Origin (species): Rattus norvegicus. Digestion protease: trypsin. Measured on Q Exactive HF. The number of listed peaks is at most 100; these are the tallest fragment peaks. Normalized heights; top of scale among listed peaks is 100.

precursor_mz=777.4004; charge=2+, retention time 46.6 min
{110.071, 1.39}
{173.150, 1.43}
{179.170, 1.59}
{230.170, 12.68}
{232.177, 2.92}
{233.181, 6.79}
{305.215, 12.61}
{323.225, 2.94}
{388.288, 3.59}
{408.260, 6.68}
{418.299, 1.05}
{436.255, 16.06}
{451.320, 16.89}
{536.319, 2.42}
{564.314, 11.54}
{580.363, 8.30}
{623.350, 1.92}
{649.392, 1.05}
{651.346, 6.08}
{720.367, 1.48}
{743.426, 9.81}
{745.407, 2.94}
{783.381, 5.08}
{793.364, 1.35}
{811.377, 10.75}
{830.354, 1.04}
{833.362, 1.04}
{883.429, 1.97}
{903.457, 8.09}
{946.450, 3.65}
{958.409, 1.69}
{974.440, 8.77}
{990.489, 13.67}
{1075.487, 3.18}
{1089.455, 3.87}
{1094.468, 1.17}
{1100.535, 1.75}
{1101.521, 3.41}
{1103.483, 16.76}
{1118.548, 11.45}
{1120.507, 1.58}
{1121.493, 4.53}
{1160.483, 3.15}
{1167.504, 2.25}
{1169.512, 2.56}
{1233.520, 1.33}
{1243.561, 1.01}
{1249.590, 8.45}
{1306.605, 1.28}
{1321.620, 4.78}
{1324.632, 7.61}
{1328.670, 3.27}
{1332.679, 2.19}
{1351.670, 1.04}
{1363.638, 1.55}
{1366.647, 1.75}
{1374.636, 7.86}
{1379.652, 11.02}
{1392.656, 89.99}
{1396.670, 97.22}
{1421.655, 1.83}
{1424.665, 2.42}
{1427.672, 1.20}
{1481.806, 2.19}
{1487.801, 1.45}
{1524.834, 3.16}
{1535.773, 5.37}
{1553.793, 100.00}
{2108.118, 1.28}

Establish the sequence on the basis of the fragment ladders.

For the precursor at m/z 777.4004 in charge state 2+, the neutral mass is 1552.786 Da.

y ions in order from the C-terminus, measured from water plus a proton (19.018):
y1 451.320: +432.302 = K(+304.21)
y2 580.363: +129.043 = E
y3 743.426: +163.063 = Y
y4 903.457: +160.031 = C(+57.02)
y5 990.489: +87.032 = S
y6 1118.548: +128.059 = Q
Remaining mass between the last y ion and MH+: 435.25 = M with the terminal +304.21

b series, reading in from the N-terminus, initial value a proton (1.007):
b1 436.255: +435.248 = M with the terminal +304.21
b2 564.314: +128.059 = Q
b3 651.346: +87.032 = S
b4 811.377: +160.031 = C(+57.02)
b5 974.440: +163.063 = Y
b6 1103.483: +129.043 = E
Interval from the last b ion to the full peptide (MH+ less H2O): 432.30 = K(+304.21)

Peptide: (+304.21)-MQSC(+57.02)YEK(+304.21) | calculated mass: 1552.787 Da.

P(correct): 99%
Marked peaks: 451.320 [y1], 580.363 [y2], 743.426 [y3], 903.457 [y4], 990.489 [y5], 1118.548 [y6], 436.255 [b1], 564.314 [b2], 651.346 [b3], 811.377 [b4], 974.440 [b5], 1103.483 [b6], 1100.535 [y6-H2O], 1101.521 [y6-NH3], 793.364 [b4-H2O], 408.260 [a1], 536.319 [a2], 623.350 [a3], 783.381 [a4], 946.450 [a5], 1075.487 [a6], 1553.793 [prec], 305.215 [tag ion]